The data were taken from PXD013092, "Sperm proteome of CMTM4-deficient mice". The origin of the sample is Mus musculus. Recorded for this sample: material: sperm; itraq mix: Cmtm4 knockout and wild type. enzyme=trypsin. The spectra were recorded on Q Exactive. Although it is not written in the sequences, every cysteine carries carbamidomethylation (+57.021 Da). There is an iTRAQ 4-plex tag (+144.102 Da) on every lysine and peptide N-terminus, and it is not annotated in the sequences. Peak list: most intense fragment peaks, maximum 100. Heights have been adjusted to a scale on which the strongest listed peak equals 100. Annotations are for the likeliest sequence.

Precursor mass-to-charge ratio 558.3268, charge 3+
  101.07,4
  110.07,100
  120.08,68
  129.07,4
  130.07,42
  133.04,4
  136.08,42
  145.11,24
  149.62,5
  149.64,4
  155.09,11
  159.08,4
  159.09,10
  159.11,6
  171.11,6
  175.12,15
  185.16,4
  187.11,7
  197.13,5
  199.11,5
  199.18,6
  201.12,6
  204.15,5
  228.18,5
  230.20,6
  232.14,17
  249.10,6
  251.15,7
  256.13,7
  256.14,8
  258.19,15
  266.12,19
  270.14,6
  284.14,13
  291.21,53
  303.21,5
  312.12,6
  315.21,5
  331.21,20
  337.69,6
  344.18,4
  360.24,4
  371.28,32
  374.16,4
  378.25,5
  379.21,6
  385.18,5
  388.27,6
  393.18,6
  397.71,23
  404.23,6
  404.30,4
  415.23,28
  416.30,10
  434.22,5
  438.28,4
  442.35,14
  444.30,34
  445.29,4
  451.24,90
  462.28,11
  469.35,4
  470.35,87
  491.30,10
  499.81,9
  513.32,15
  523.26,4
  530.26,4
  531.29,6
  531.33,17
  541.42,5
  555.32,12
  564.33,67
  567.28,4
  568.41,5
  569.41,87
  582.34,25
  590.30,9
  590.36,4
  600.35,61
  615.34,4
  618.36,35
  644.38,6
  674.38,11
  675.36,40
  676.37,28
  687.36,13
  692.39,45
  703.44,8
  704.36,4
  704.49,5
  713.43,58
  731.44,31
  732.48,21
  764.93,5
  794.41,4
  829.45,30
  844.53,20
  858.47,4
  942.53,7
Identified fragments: [(101.07, "imm Q"), (110.07, "imm H"), (133.04, "imm C(cam)"), (145.11, "whole tag"), (201.12, "internal LS"), (204.15, "a1"), (232.14, "b1"), (251.15, "internal LH"), (266.12, "internal HQ"), (291.21, "y1"), (303.21, "a2"), (331.21, "b2"), (379.21, "internal LHQ"), (415.23, "y5^2"), (416.30, "a3"), (434.22, "y2-NH3"), (444.30, "b3"), (451.24, "y2"), (491.30, "b8^2"), (513.32, "b4-H2O"), (531.33, "b4"), (555.32, "b9^2"), (564.33, "y3"), (590.36, "a5"), (600.35, "b5-H2O"), (615.34, "y9^2"), (618.36, "b5"), (674.38, "y4-H2O"), (675.36, "y4-NH3"), (692.39, "y4"), (703.44, "a6"), (713.43, "b6-H2O"), (731.44, "b6"), (829.45, "y5"), (844.53, "b7"), (942.53, "y6")]
First choice: SVLSSLLHQICK
Conf.: 0.99
Modified residues: only the fixed ones
Precursor error: +0.0 ppm
Matched intensity: 53%
Backbone bonds with an ion: 11 of 11
Protein: Maestro heat-like repeat-containing protein family member 2B (Mroh2b, Q7M6Y6)
Residues: 271-282
Measured neutral mass: 1671.959 Da